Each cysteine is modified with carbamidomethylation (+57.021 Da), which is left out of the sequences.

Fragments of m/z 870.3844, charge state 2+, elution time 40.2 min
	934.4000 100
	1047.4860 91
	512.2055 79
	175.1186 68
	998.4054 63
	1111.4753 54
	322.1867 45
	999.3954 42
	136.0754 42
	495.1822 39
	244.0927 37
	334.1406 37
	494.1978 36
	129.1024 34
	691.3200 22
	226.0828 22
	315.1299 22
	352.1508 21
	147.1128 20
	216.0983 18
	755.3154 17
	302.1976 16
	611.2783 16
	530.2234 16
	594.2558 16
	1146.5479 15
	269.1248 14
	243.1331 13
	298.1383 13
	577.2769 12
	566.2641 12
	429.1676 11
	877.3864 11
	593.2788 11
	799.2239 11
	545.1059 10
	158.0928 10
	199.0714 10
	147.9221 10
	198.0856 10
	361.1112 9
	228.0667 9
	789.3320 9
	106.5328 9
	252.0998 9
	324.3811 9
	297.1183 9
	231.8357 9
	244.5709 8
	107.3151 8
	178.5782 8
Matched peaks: 175.1186 y1 +R; 755.3154 y7; 998.4054 y10 +GGE; 1111.4753 y11 +I; 244.0927 b2 +(+42.01)-SN; 315.1299 b3 +A; 429.1676 b4 +N; 530.2234 b5 +T; 158.0928 y1-17; 577.2769 y5-64; 691.3200 y7-64; 934.4000 y10-64; 1047.4860 y11-64; 1146.5479 y12-64; 226.0828 b2-18; 297.1183 b3-18; 512.2055 b5-18; 611.2783 b6-18; 216.0983 a2
Top hit: (+42.01)-SNANTVIGGEGGGFM(+15.99)DR (0.85)
Modified residues: acetylation on the N-terminus and oxidation on M15; Elemental formula: C70H110N22O28S; Measured neutral mass: 1738.754 Da

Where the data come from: The sample was sourced from Phaeodactylum tricornutum. Experimental condition: strain: Pt1 CCMP2561; material: cells; time: 7 days. Enzymatic digestion was performed using trypsin. Instrument and fragmentation method: Q Exactive HF, HCD.